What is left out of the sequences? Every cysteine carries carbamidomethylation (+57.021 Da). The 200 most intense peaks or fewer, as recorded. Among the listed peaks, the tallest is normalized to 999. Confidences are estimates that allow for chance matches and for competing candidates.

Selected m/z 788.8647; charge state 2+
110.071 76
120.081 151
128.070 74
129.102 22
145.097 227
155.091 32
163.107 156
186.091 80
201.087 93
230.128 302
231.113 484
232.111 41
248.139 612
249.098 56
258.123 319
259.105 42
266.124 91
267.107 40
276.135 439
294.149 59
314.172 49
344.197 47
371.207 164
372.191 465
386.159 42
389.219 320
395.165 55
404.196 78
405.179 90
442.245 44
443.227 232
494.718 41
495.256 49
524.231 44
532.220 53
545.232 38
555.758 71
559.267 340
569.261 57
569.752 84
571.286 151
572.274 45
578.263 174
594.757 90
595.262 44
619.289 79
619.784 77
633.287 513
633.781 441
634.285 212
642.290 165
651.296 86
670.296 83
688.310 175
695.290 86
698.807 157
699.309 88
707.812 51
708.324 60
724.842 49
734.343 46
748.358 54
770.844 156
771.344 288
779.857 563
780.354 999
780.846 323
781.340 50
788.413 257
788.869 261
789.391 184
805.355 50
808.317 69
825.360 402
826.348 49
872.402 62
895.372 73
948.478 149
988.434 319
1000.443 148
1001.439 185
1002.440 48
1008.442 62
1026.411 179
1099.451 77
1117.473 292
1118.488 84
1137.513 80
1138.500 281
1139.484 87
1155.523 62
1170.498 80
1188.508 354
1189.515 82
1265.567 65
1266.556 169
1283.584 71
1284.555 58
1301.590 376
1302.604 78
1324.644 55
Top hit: QFLAEYHEHQM[Oxidation]K
Posterior probability: 99%
PTMs: oxidation on M11
Molecular formula: C70H101N19O21S
Matched intensity: 68%
From protein: Serine protease HTRA4 (HTRA4, P83105)
Position in protein: 360-371
Taxon: Homo sapiens
Residues whose order the peaks leave open: M11-K12
Interpreted peaks: 110.071 = H immonium | 120.081 = F immonium | 129.102 = y1-H2O | 201.087 = int AE | 248.139 = a2 | 249.098 = int HE-H2O | 258.123 = b2-H2O | 259.105 = b2-NH3 | 266.124 = int HQ | 267.107 = int HE | 276.135 = b2 | 294.149 = y2 | 314.172 = int LAE | 371.207 = b3-H2O | 372.191 = b3-NH3 | 389.219 = b3 | 395.165 = int EHQ | 404.196 = y3-H2O | 405.179 = y3-NH3 | 442.245 = b4-H2O | 443.227 = b4-NH3 | 494.718 = y7++ | 559.267 = y4 | 569.261 = b9-H2O++ | 569.752 = b9-NH3++ | 571.286 = b5-H2O | 572.274 = b5-NH3 | 578.263 = b9++ | 594.757 = y9++ | 595.262 = y9++ isotope | 633.287 = b10-H2O++ | 642.290 = b10++ | 651.296 = y10++ | 670.296 = y5-H2O | 688.310 = y5 | 724.842 = y11++ | 734.343 = b6-H2O | 779.857 = precursor-H2O++ | 780.354 = precursor-NH3++ | 788.869 = precursor++ | 825.360 = y6 | 872.402 = b7-NH3 | 988.434 = y7 | 1000.443 = b8-H2O | 1001.439 = b8-NH3 | 1002.440 = b8-NH3 isotope | 1099.451 = y8-H2O | 1117.473 = y8 | 1137.513 = b9-H2O | 1138.500 = b9-NH3 | 1155.523 = b9 | 1170.498 = y9-H2O | 1188.508 = y9 | 1189.515 = y9 isotope | 1265.567 = b10-H2O | 1266.556 = b10-NH3 | 1283.584 = b10 | 1284.555 = y10-NH3 | 1301.590 = y10 | 1302.604 = y10 isotope

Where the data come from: Organism: Homo sapiens. The peptides result from digestion with trypsin. Ion dissociation was performed by HCD.